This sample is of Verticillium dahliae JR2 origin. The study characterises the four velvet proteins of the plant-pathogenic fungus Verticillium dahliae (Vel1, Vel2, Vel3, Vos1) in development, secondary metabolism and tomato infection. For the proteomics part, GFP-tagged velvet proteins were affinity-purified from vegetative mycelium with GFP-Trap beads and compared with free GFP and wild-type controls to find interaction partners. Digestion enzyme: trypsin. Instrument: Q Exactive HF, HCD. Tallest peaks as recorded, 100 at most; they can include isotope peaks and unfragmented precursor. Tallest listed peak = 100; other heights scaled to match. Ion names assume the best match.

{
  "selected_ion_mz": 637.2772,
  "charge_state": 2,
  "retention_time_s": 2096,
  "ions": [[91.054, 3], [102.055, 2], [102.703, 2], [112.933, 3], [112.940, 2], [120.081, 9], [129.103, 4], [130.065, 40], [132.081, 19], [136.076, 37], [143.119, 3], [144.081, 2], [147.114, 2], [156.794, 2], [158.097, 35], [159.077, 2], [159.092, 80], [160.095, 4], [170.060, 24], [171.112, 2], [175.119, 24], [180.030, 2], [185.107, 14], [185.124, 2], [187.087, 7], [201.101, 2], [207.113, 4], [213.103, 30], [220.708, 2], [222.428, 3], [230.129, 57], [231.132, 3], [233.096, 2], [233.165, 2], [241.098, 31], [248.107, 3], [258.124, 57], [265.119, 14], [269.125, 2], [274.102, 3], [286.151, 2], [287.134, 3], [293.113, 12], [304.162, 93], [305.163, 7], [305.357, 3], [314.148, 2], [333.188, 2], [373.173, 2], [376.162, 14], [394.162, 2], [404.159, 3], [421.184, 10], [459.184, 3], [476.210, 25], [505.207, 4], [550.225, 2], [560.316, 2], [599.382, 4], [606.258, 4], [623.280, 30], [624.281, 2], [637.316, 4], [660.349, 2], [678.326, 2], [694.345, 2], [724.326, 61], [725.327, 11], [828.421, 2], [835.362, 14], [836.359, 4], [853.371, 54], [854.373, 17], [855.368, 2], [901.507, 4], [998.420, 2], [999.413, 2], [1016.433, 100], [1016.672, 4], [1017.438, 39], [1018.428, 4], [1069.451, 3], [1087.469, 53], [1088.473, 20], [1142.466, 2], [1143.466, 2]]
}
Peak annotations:
175.119: y1 +R
304.162: y2 +E
476.210: y4 +GD
623.280: y5 +F
724.326: y6 +T
853.371: y7 +E
1016.433: y8 +Y
1087.469: y9 +A
258.124: b2 +WA
421.184: b3 +Y
550.225: b4 +E
286.151: y2-18
287.134: y2-17
459.184: y4-17
606.258: y5-17
835.362: y7-18
998.420: y8-18
999.413: y8-17
1069.451: y9-18
230.129: a2
265.119: int YE-28
293.113: int YE
394.162: int YET
102.055: Imm-E
120.081: Imm-F
136.076: Imm-Y
159.092: Imm-W
160.095: Imm-W isotope
231.132: a2 isotope
305.163: y2 isotope
624.281: y5 isotope
725.327: y6 isotope
836.359: y7-18 isotope
854.373: y7 isotope
1017.438: y8 isotope
1088.473: y9 isotope
Candidate peptides:
1. WAYETFGDER, 99%
Formula: C58H76N14O19
Calculated monoisotopic mass: 1272.5411 Da
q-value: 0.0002
Observed mass: 1272.540 Da